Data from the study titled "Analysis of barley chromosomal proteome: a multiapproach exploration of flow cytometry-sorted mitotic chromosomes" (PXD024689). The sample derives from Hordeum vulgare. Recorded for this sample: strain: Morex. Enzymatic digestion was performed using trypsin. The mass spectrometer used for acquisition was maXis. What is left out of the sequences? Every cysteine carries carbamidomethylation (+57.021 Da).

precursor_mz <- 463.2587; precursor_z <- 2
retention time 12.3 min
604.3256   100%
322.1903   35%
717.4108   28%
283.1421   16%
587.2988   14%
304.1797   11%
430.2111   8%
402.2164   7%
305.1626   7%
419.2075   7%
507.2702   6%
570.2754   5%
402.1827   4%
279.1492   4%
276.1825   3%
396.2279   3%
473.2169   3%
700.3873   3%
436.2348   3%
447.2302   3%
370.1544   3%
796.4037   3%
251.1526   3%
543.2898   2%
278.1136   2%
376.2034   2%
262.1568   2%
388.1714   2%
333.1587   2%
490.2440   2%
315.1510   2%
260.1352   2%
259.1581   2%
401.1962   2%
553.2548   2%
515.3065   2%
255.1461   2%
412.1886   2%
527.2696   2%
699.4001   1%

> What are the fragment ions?
251.1526	int. HL
283.1421	int. PAN
304.1797	b3-H2O
305.1626	y2-NH3
322.1903	b3
333.1587	int. ANF
376.2034	b7++
396.2279	int. LPAN
419.2075	y3-NH3
430.2111	int. PANF
436.2348	y3
490.2440	y4-NH3
507.2702	y4
587.2988	b6-NH3
604.3256	b6
700.3873	y6-NH3
717.4108	y6

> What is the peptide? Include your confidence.
AHLPANFR
How sure: very high

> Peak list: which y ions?
y3, y4 and y6.

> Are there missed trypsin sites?
No.

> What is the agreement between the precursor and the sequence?
Referenced to the computed m/z of 463.2538, the error is +10.6 ppm.

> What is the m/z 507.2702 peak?
The ion y4 accounts for m/z 507.2702: the last 4 residues (ANFR), charge 1+.